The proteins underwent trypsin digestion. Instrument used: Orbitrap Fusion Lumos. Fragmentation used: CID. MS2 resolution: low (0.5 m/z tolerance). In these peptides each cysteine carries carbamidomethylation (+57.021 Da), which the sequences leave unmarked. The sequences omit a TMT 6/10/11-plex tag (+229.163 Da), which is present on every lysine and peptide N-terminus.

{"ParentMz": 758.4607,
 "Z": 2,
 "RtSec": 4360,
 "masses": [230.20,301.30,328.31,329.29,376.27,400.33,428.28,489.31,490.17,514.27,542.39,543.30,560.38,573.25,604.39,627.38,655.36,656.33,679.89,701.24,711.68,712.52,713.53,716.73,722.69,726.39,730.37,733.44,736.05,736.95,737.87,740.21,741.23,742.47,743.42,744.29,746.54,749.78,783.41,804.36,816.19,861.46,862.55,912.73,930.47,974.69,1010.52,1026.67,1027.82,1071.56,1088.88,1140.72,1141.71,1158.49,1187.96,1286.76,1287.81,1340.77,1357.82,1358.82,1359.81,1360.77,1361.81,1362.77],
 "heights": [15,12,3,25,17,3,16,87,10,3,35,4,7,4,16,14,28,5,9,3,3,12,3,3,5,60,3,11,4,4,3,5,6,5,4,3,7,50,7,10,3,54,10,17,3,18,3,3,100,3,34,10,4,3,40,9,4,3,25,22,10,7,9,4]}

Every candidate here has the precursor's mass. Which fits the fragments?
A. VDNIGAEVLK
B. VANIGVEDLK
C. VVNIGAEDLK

Candidate C, VVNIGAEDLK. The matched b and y ions number 6 for A, 13 for B and 18 for C.

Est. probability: 99%
Peaks accounted for: 301.30 is a1 | 329.29 is b1 | 376.27 is y1 | 400.33 is a2 | 428.28 is b2 | 489.31 is y2 | 490.17 is y2 iso1 | 514.27 is a3 | 542.39 is b3 | 543.30 is b3 iso1 | 604.39 is y3 | 627.38 is a4 | 655.36 is b4 | 656.33 is b4 iso1 | 712.52 is b5 | 713.53 is b5 iso1 | 733.44 is y4 | 749.78 is p-H2O^2+ | 783.41 is b6 | 804.36 is y5 | 861.46 is y6 | 862.55 is y6 iso1 | 912.73 is b7 | 974.69 is y7 | 1010.52 is b8-NH3 | 1027.82 is b8 | 1071.56 is y8-NH3 | 1088.88 is y8 | 1140.72 is b9 | 1141.71 is b9 iso1 | 1187.96 is y9